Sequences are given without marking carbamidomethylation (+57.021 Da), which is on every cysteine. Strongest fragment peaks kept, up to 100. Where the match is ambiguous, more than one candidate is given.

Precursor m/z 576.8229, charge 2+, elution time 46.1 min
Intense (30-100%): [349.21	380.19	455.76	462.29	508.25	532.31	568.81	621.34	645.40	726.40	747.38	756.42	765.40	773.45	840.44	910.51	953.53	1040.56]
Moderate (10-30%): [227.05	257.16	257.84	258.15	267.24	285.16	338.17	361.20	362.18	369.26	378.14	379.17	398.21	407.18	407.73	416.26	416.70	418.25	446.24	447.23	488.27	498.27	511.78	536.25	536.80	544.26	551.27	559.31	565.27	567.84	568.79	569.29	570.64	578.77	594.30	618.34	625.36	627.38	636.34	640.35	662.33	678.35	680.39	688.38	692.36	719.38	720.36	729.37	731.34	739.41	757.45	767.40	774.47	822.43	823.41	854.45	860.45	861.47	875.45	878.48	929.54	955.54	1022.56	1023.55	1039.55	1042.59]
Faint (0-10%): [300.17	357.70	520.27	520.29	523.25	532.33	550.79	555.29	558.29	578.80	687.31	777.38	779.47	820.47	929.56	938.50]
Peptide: LEHQLGSLQK (99%)
Modified residues: none
Molecular formula: C50H85N15O16
Calculated mass: 1151.6299 Da
Intensity explained: 35%
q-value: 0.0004
Measured neutral mass: 1151.631 Da
Peptide ends: one end was not made by the enzyme
What each peak is:
y2-18 257.16
y2-17 258.15
b3-18 362.18
b3 380.19
y8^2+ 455.76
b4 508.25
y9^2+ 520.27
y5 532.31
b5 621.34
y6-18 627.38
y6 645.40
b6 678.35
b7-18 747.38
y7-17 756.42
b7 765.40
y7 773.45
b8-18 860.45
b8 878.48
y8 910.51
y9 1039.55

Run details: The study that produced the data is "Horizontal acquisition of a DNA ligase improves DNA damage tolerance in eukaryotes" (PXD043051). The origin of the sample is Adineta vaga. Sample conditions: material: whole animal soluble protein extract. Proteolytic enzyme: trypsin. The instrument in this experiment was timsTOF Pro.